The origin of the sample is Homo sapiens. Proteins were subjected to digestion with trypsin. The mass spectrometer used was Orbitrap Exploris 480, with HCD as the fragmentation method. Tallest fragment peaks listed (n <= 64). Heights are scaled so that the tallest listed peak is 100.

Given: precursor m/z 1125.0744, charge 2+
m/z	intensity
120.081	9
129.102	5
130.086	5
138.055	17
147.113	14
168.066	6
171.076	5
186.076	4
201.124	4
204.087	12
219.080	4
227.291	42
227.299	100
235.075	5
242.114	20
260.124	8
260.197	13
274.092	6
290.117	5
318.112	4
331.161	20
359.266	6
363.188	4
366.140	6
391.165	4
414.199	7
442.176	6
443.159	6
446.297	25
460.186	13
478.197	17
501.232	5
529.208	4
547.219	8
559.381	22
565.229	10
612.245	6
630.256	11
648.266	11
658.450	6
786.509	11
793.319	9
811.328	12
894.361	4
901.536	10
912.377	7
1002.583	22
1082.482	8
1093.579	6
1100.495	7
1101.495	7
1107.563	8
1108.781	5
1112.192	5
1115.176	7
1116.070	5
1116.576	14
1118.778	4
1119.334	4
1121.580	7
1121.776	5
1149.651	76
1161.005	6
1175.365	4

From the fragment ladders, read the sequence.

For precursor m/z 1125.0744 and charge 2+: neutral mass 2248.134 Da.

y ladder (C-terminus first), start = water + proton (19.018):
y1 147.113: +128.095 = K
y2 260.197: +113.084 = L/I
y3 359.266: +99.069 = V
y4 446.297: +87.031 = S
y5 559.381: +113.084 = L/I
y6 658.450: +99.069 = V
y7 786.509: +128.059 = Q
y8 901.536: +115.027 = D
y9 1002.583: +101.047 = T
y10 1149.651: +147.068 = F
Gap from the last y ion to MH+: 1099.49 = a gap, left open

With a proton (1.007) as the starting point, the b ladder from the N-terminus reads:
b ion 260.124: +259.117 = a gap that fits C + R, or K + M, or M + Q (order open)
b ion 331.161: +71.037 = A
b ion 478.197: +147.036 = M(+15.99)
b ion 565.229: +87.032 = S
b ion 1100.495: +535.266 = a gap, left open

From these steps alone: (259.117 Da)AM[+15.9949]S(535.266 Da)FTDQVLSVLK. Mass does not tell L from I, so L stands for either.

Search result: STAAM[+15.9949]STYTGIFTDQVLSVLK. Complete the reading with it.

- STA: calculated 259.117, observed 259.117
- TYTGI: calculated 535.264, observed 535.266
Peptide mass: 2248.130 Da (calculated).

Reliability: 0.99
Fragment annotation:
* 120.081 = imm(F)
* 129.102 = y1-H2O
* 130.086 = y1-NH3
* 147.113 = y1
* 171.076 = b2-H2O
* 201.124 = LS internal
* 219.080 = AM[+15.9949] internal
* 235.075 = M[+15.9949]S internal
* 242.114 = b3-H2O
* 260.124 = b3
* 260.197 = y2
* 290.117 = AAM[+15.9949] internal
* 331.161 = b4
* 359.266 = y3
* 391.165 = TAAM[+15.9949] internal
* 414.199 = b5-CH4SO
* 446.297 = y4
* 460.186 = b5-H2O
* 478.197 = b5
* 501.232 = b6-CH4SO
* 547.219 = b6-H2O
* 559.381 = y5
* 565.229 = b6
* 648.266 = b7-H2O
* 658.450 = y6
* 786.509 = y7
* 811.328 = b8-H2O
* 901.536 = y8
* 912.377 = b9-H2O
* 1002.583 = y9
* 1082.482 = b11-H2O
* 1100.495 = b11
* 1101.495 = b11 isotope
* 1116.070 = parent-H2O^2
* 1149.651 = y10